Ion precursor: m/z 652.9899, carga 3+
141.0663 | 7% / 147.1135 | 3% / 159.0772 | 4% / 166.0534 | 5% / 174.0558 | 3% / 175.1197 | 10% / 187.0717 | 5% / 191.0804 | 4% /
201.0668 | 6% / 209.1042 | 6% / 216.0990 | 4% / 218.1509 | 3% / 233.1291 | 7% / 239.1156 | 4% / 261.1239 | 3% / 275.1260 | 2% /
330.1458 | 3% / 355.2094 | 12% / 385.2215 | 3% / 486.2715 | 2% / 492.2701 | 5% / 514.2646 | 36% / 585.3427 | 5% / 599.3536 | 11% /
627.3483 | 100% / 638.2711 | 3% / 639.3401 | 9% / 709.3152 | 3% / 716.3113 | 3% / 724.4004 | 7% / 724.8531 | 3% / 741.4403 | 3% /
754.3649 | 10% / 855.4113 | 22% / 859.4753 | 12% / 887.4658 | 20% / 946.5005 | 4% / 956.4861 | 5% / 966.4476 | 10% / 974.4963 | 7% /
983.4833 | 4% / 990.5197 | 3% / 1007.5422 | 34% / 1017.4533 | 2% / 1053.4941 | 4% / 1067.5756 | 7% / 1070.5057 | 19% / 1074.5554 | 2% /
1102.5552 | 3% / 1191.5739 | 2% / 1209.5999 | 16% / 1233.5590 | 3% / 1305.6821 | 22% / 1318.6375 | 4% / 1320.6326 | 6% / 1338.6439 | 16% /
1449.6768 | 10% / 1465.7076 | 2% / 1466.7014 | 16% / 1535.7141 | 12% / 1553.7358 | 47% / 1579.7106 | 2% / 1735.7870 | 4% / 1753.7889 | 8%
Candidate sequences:
#1 RVEELPYSQTDFHHAK (0.99)
Monoisotopic mass: 1955.9490 Da
Precursor error: -0.6 ppm
Organism: Streptomyces rimosus
Observed mass: 1955.948 Da
Stretches of unproven order: R1-E3
What each peak is: {"y1": 147.1135, "y2": 218.1509, "y3": 355.2094, "y4": 492.2701, "y5": 639.3401, "y6": 754.3649, "y7": 855.4113, "y8": 983.4833, "y9": 1070.5057, "y10": 1233.5590, "b3": 385.2215, "b4": 514.2646, "b5": 627.3483, "b6": 724.4004, "b7": 887.4658, "b8": 974.4963, "b9": 1102.5552, "b11": 1318.6375, "b12": 1465.7076, "y8-NH3": 966.4476, "b8-H2O": 956.4861, "a4": 486.2715, "a5": 599.3536, "a7": 859.4753, "a8": 946.5005, "a9": 1074.5554, "internal HA": 209.1042, "internal SQ": 216.0990, "internal PY-CO": 233.1291, "internal PY": 261.1239, "internal HH": 275.1260}

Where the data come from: Sample origin: Streptomyces rimosus subsp. rimosus. The proteins underwent trypsin digestion. The instrument was Q Exactive HF. Charge deconvolution was applied to those fragments whose charge was readable.